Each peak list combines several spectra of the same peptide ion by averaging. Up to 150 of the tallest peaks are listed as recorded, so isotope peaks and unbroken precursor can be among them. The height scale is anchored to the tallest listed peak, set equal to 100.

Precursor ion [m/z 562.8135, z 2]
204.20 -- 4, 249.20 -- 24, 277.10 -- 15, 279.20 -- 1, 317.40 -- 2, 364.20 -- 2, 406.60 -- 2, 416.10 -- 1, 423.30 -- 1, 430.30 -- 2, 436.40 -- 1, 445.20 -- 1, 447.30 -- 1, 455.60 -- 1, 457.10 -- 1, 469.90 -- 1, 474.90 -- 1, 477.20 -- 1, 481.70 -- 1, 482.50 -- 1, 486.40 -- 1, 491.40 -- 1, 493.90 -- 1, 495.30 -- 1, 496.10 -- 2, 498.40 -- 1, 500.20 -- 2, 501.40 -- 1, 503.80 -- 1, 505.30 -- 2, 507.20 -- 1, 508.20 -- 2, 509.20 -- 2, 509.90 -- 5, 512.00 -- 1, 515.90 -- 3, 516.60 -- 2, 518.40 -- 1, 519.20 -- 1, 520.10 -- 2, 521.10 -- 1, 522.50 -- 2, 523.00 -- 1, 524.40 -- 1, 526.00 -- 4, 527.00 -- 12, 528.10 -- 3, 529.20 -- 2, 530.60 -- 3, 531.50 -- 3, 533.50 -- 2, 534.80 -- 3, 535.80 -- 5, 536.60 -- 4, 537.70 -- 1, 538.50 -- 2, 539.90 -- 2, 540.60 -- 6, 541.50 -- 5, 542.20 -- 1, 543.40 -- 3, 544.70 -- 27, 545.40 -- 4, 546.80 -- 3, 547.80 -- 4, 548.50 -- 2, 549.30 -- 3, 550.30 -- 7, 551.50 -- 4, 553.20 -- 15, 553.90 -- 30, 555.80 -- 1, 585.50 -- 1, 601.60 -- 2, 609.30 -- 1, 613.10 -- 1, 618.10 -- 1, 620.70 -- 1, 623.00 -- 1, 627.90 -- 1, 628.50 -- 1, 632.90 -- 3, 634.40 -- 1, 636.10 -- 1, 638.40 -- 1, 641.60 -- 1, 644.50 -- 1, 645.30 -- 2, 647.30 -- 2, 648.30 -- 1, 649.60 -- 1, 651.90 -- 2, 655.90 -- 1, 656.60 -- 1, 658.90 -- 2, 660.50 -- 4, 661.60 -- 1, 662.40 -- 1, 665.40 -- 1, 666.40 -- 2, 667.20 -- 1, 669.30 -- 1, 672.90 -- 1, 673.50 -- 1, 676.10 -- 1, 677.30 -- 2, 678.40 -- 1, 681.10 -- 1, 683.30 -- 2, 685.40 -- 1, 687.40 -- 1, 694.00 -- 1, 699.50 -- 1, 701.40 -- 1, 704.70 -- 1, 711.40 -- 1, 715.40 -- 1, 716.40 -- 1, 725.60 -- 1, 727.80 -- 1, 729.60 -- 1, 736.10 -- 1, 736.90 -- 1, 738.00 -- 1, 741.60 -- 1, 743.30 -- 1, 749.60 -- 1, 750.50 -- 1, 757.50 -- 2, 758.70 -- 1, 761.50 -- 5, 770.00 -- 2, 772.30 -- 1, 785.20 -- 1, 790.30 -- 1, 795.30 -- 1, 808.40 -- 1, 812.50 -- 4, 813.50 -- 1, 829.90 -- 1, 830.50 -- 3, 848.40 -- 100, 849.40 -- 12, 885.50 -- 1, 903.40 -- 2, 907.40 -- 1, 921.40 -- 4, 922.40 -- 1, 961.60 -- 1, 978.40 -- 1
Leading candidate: YISTTELIGK (prob. 99%)
Intensity explained: 43%
Fragment ions: 204.20 y2+ | 249.20 a2+ | 277.10 b2+ | 553.90 parent-H2O++ | 660.50 y6+ | 661.60 y6+ iso1 | 761.50 y7+ | 830.50 y8-H2O+ | 848.40 y8+ | 849.40 y8+ iso1 | 903.40 b8-H2O+ | 921.40 b8+ | 922.40 b8+ iso1

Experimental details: Material from Schizosaccharomyces pombe was analysed. Fragmentation used: CID. Low-resolution MS/MS; allow 0.5 m/z on fragment masses.